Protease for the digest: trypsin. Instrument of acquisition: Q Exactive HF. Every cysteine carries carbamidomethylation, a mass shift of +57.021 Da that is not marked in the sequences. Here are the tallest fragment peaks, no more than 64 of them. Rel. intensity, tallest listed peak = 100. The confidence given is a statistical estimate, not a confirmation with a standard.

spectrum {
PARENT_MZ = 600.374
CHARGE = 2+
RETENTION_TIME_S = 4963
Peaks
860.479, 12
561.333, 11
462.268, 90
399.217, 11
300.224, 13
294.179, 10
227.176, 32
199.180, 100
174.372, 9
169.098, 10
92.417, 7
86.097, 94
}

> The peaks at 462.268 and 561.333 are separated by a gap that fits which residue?
Here the gap is 99.065, a match for valine (V) with its residue mass of 99.068.

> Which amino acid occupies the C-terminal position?
K, that is, lysine.

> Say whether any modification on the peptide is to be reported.
Nope.

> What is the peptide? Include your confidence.
1) LILGEIVPAFK | 0.99

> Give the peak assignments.
86.10 -> Imm-L/I; 169.10 -> int. PA; 199.18 -> a2; 227.18 -> b2; 294.18 -> y2; 462.27 -> y4; 561.33 -> y5; 860.48 -> y8

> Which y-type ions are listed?
y2, y4, y5 and y8.

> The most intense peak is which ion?
m/z 199.180 is assigned as a2, that is, the first 2 residues (LI), charge 1+, minus CO.

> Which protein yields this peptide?
Ascorbate-specific PTS system EIIC component (SP_2129, A0A0H2USF7), residues 277 to 287.

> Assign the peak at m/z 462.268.
The signal at m/z 462.268 corresponds to y4, namely the last 4 residues (PAFK), charge 1+.